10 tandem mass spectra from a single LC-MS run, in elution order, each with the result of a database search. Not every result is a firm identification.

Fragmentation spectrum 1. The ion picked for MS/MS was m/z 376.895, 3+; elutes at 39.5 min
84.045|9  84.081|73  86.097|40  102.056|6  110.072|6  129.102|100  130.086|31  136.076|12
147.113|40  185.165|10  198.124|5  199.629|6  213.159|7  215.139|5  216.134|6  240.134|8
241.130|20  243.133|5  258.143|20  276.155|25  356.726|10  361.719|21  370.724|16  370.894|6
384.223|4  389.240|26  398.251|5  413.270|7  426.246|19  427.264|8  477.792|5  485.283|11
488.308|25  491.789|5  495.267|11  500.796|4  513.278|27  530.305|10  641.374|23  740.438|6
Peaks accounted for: 147.113 -> y1 +K; 276.155 -> y2 +E; 389.240 -> y3 +I; 488.308 -> y4 +V; 426.246 -> b4; 513.278 -> b5 +S; 641.374 -> b6 +K; 740.438 -> b7 +V; 370.724 -> b7++; 427.264 -> b8++ +I; 491.789 -> b9++ +E; 129.102 -> y1-H2O; 130.086 -> y1-NH3; 258.143 -> y2-H2O; 241.130 -> b2-NH3; 495.267 -> b5-H2O; 361.719 -> b7-H2O++; 398.251 -> a4; 485.283 -> a5; 370.894 -> precursor-H2O+++; 185.165 -> int(VI-CO); 198.124 -> int(SK-H2O); 213.159 -> int(VI); 215.139 -> int(IE-CO); 216.134 -> int(SK); 243.133 -> int(IE); 384.223 -> int(PASK); 84.045 -> immonium E-H2O; 84.081 -> immonium K-NH3; 86.097 -> immonium L/I; 102.056 -> immonium E
Best candidate: TRPASKVIEK, 99%

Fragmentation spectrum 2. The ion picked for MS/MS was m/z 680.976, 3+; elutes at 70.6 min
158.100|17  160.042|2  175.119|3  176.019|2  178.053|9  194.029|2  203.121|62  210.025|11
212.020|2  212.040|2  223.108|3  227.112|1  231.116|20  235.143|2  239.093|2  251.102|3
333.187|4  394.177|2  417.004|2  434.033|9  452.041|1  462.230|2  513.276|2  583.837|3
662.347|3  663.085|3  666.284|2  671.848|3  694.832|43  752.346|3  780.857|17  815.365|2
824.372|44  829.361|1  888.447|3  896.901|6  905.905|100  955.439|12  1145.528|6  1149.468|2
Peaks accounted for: 175.119 -> y1 +R; 333.187 -> y3 +AS; 462.230 -> y4 +E; 662.347 -> y6 +TV; 888.447 -> y8 +PE; 1145.528 -> y10 +PC(cam); 694.832 -> y12++ +SR; 752.346 -> y13++ +D; 780.857 -> y14++ +G; 824.372 -> y15++ +S; 905.905 -> y16++ +Y; 955.439 -> y17++ +V; 231.116 -> b2 +MV; 394.177 -> b3 +Y; 223.108 -> y4-NH3++; 815.365 -> y15-H2O++; 896.901 -> y16-H2O++; 203.121 -> a2; 251.102 -> int(YS)
Best candidate: MVYSGDSRPC(cam)PETVEASR, 99%

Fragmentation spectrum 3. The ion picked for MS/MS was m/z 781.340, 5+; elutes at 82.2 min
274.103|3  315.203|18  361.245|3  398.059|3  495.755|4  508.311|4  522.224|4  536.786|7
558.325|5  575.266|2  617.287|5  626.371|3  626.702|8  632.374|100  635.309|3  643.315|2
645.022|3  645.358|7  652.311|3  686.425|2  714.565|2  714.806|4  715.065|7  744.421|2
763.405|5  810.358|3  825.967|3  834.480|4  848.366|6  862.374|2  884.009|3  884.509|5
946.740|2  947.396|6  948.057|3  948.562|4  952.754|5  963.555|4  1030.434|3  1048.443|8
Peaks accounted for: 315.203 -> y3 +PAK; 558.325 -> y5 +KD; 645.358 -> y6 +S; 744.421 -> y7 +V; 536.786 -> y11++; 652.311 -> y19+++; 274.103 -> b3 +DAS; 947.396 -> b9; 1048.443 -> b10 +T; 1030.434 -> b10-H2O
Best candidate: DASEASKEETPSENGMNNGDHEVASEDGPSSVSKDPAK, 60%

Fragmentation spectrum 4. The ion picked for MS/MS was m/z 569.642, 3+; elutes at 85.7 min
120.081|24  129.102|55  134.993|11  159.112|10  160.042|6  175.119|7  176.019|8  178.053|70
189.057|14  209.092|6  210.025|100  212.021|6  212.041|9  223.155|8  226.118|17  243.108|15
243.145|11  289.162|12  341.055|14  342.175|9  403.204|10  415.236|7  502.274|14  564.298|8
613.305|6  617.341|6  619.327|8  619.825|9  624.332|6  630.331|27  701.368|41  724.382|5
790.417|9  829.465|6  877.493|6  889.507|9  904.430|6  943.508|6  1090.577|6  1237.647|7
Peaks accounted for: 175.119 -> y1 +R; 289.162 -> y2 +N; 403.204 -> y3 +N; 502.274 -> y4 +V; 630.331 -> y5 +Q; 701.368 -> y6 +A; 829.465 -> y7 +K; 415.236 -> y7++; 943.508 -> y8 +N; 1090.577 -> y9 +F; 1237.647 -> y10 +F; 619.327 -> y10++; 243.145 -> b2 +KN; 617.341 -> b5 +QVF; 613.305 -> y5-NH3; 724.382 -> y12-NH3++; 226.118 -> b2-NH3; 342.175 -> int(NQV); 120.081 -> immonium F; 619.825 -> y10++ iso1
Best candidate: KNQVFFNKAQVNNR, 99%

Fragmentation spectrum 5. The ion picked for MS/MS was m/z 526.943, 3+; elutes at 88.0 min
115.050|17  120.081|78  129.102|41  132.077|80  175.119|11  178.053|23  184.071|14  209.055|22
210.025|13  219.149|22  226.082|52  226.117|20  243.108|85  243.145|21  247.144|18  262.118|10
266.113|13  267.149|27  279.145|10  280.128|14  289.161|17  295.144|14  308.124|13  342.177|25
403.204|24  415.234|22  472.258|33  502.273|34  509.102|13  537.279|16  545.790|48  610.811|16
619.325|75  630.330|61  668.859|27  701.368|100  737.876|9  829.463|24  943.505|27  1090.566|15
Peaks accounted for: 175.119 -> y1 +R; 289.161 -> y2 +N; 403.204 -> y3 +N; 502.273 -> y4 +V; 630.330 -> y5 +Q; 701.368 -> y6 +A; 829.463 -> y7 +K; 415.234 -> y7++; 943.505 -> y8 +N; 472.258 -> y8++; 1090.566 -> y9 +F; 545.790 -> y9++; 619.325 -> y10++ +F; 668.859 -> y11++ +V; 243.108 -> b2 +NQ; 342.177 -> b3 +V; 537.279 -> y9-NH3++; 610.811 -> y10-NH3++; 226.082 -> b2-NH3; 219.149 -> int(VF-CO); 243.145 -> int(NK); 247.144 -> int(VF); 262.118 -> int(FN); 267.149 -> int(FF-CO); 295.144 -> int(FF); 120.081 -> immonium F
Best candidate: NQVFFNKAQVNNR, 99%

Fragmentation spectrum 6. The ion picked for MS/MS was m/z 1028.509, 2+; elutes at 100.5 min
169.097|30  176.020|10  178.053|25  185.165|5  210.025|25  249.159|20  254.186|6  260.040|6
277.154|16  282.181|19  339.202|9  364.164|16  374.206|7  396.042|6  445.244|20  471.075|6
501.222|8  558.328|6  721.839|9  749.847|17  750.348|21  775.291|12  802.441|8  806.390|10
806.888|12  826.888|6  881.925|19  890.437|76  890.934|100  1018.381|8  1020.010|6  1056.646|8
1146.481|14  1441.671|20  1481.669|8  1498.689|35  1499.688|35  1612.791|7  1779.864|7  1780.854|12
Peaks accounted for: 364.164 -> y3 +C(cam)GK; 501.222 -> y4 +H; 775.291 -> y6 +C(cam)N; 1018.381 -> y8 +QD; 1146.481 -> y9 +K; 1441.671 -> y12 +PVV; 1498.689 -> y13 +G; 749.847 -> y13++; 806.390 -> y14++ +I; 1779.864 -> y16 +PA; 890.437 -> y16++; 277.154 -> b2 +YL; 374.206 -> b3 +P; 445.244 -> b4 +A; 558.328 -> b5 +I; 1481.669 -> y13-NH3; 881.925 -> y16-NH3++; 249.159 -> a2; 169.097 -> int(PA); 282.181 -> int(LPA); 339.202 -> int(PAIG); 750.348 -> y13++ iso1; 806.888 -> y14++ iso1; 890.934 -> y16++ iso1; 1499.688 -> y13 iso1; 1780.854 -> y16 iso1
Best candidate: YLPAIGPVVKQDC(cam)NHC(cam)GK, 99%

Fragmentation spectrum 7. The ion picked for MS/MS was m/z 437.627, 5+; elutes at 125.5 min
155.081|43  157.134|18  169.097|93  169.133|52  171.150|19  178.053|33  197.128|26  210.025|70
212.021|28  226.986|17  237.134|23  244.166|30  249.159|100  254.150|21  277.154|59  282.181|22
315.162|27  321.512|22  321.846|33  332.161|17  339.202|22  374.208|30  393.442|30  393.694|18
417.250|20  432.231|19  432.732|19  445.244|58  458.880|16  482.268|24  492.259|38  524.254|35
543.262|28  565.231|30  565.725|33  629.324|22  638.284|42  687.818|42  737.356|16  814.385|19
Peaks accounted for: 492.259 -> y4; 629.324 -> y5 +H; 315.162 -> y5++; 277.154 -> b2 +YL; 374.208 -> b3 +P; 445.244 -> b4 +A; 565.231 -> y9-NH3++; 249.159 -> a2; 417.250 -> a4; 254.150 -> int(GPV); 282.181 -> int(LPA); 339.202 -> int(PAIG)
Best candidate: YLPAIGPVVKQDC(cam)NHC(cam)GKK, 90%

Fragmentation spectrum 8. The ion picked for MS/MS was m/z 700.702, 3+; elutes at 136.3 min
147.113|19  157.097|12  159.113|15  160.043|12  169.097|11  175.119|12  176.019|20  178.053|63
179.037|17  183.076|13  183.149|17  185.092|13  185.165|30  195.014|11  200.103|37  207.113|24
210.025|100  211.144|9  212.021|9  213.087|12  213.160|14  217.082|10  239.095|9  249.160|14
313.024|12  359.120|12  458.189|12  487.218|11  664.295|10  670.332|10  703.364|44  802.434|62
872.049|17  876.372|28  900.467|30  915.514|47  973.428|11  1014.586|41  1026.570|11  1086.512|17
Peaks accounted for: 147.113 -> y1 +K; 703.364 -> y6; 802.434 -> y7 +V; 915.514 -> y8 +L; 1014.586 -> y9 +V; 664.295 -> b7; 876.372 -> b9 +PD; 973.428 -> b10 +P; 1086.512 -> b11 +I; 207.113 -> a2; 359.120 -> int(NDE); 458.189 -> int(VNDE)
Best candidate: SFGPSSTPDPIVLVNDEVVK, 90%

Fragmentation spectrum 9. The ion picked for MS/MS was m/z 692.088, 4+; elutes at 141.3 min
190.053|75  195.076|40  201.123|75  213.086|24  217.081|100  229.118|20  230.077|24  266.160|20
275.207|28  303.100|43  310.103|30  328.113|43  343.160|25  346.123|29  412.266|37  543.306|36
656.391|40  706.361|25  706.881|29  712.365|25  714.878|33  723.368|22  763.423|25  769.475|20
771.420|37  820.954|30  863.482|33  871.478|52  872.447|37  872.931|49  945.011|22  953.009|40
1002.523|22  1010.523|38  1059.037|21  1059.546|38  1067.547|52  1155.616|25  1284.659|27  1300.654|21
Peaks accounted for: 275.207 -> y2 +KK; 412.266 -> y3 +H; 543.306 -> y4 +M; 656.391 -> y5 +L; 769.475 -> y6 +I; 1155.616 -> y10; 1284.659 -> y11 +E; 706.881 -> y12++ +K; 763.423 -> y13++ +I; 863.482 -> y15++ +TV; 945.011 -> y16++ +Y; 1002.523 -> y17++ +D; 1059.546 -> y18++ +N; 190.053 -> b1 +(ac)-M(ox); 328.113 -> int(ETD-H2O); 343.160 -> int(DLN); 346.123 -> int(ETD)
Best candidate: (ac)-M(ox)ETDLNDYTVIKEGEAEILMHKK, 99%

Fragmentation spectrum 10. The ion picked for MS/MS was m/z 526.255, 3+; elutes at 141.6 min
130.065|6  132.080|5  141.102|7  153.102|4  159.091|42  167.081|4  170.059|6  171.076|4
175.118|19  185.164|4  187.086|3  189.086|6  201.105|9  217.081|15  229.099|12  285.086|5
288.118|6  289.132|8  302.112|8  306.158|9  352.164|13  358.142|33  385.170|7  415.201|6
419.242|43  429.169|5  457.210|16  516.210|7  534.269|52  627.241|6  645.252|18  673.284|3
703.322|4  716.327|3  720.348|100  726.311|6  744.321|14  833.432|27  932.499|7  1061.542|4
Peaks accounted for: 175.118 -> y1 +R; 306.158 -> y2 +M; 419.242 -> y3 +I; 534.269 -> y4 +D; 720.348 -> y5 +W; 833.432 -> y6 +I; 932.499 -> y7 +V; 1061.542 -> y8 +E; 217.081 -> b2 +TD; 288.118 -> b3 +A; 385.170 -> b4 +P; 516.210 -> b5 +M; 645.252 -> b6 +E; 744.321 -> b7 +V; 289.132 -> y2-NH3; 703.322 -> y5-NH3; 352.164 -> y5-NH3++; 627.241 -> b6-H2O; 726.311 -> b7-H2O; 189.086 -> a2; 716.327 -> a7; 201.105 -> int(PM-CO); 229.099 -> int(PM); 302.112 -> int(WD); 358.142 -> int(PME); 457.210 -> int(PMEV); 159.091 -> immonium W
Best candidate: TDAPMEVIWDIMR, 99%

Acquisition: Digestion enzyme: trypsin. MS used: Q Exactive.